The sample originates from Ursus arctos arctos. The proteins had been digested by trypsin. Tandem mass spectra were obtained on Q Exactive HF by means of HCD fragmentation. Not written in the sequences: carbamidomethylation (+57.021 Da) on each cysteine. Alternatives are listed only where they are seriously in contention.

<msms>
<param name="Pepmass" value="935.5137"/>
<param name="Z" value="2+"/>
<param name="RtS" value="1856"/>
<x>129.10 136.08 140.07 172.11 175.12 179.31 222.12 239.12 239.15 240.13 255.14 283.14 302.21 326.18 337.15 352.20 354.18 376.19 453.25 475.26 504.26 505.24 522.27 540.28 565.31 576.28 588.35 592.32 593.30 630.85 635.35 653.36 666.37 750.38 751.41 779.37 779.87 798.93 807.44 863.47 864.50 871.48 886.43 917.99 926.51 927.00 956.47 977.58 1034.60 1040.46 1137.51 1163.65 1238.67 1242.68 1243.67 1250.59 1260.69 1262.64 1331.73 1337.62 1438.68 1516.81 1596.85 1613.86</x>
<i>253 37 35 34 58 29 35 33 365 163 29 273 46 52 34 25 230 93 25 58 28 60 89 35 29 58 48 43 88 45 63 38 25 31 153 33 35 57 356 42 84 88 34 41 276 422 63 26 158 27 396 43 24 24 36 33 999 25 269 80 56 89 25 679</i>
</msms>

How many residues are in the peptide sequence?
Its length is 17 residues.

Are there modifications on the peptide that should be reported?
No, none to report.

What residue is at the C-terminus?
That is arginine (R).

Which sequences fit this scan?
QKPGQAPEGLIYLVSNR
Est. probability: 99%

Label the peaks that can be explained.
y1 175.12; y3 376.19; y4 475.26; y5 588.35; y6 751.41; y7 864.50; y8 977.58; y9 1034.60; y10 1163.65; y11 1260.69; y11++ 630.85; y12 1331.73; y12++ 666.37; y14 1516.81; y15 1613.86; y15++ 807.44; y16++ 871.48; y11-H2O 1242.68; y11-NH3 1243.67; y15-NH3 1596.85; y15-NH3++ 798.93; b2-H2O 239.15; b2-NH3 240.13; b5-NH3 522.27; b6-H2O 592.32; b6-NH3 593.30; precursor-H2O++ 926.51; precursor-NH3++ 927.00; int(PGQ) 283.14; int(PGQA) 354.18; Y immonium 136.08

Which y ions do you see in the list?
y1, y3, y4, y5, y6, y7, y8, y9, y10, y11, y12, y14, y15 and y16.